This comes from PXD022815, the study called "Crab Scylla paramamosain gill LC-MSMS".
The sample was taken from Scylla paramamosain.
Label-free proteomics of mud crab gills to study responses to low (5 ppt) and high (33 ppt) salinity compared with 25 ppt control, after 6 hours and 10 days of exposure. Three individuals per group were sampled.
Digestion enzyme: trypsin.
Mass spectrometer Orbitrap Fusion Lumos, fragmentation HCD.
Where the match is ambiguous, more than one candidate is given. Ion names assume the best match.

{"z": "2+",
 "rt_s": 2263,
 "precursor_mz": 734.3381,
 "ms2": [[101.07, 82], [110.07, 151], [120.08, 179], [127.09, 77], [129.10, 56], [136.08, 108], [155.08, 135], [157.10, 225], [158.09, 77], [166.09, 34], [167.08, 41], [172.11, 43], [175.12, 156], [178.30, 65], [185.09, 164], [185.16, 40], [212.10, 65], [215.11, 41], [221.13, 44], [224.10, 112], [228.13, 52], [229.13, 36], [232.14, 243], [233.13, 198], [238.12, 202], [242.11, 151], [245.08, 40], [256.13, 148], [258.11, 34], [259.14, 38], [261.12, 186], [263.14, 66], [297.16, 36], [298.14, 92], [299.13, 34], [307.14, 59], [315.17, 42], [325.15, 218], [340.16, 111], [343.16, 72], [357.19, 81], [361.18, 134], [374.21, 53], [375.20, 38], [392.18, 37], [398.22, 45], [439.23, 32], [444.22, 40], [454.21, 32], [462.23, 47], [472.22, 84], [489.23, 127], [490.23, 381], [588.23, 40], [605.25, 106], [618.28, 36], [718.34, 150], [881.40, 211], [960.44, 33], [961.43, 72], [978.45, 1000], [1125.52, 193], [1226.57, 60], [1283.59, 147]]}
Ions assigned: 120.08 -> F immonium | 127.09 -> internal PG-CO | 136.08 -> Y immonium | 155.08 -> internal PG | 157.10 -> a2 | 158.09 -> y1-NH3 | 167.08 -> b2-H2O | 175.12 -> y1 | 185.09 -> b2 | 215.11 -> y2-NH3 | 224.10 -> b3-H2O | 232.14 -> y2 | 233.13 -> internal PY-CO | 238.12 -> internal PGT-H2O | 242.11 -> b3 | 245.08 -> internal DE | 256.13 -> internal PGT | 261.12 -> internal PY | 315.17 -> a4 | 325.15 -> b4-H2O | 343.16 -> b4 | 361.18 -> y3 | 374.21 -> internal PYL | 392.18 -> internal YLD | 462.23 -> a5 | 472.22 -> b5-H2O | 489.23 -> internal PYLD | 490.23 -> b5 | 588.23 -> y5-NH3 | 605.25 -> y5 | 618.28 -> internal PYLDE | 718.34 -> y6 | 881.40 -> y7 | 960.44 -> b9-H2O | 961.43 -> y8-NH3 | 978.45 -> b9 | 1125.52 -> y9 | 1226.57 -> y10 | 1283.59 -> y11
Ranked matches: {"SPGTFPYLDEEGR": "99%"}
Bonds covered: 11 of 12
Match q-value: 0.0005
Protein match: Hyaluronidase (O3P69_016102, A0AAW0TBH8)
Residues: 164-176
Organism: Scylla paramamosain
Observed mass: 1466.662 Da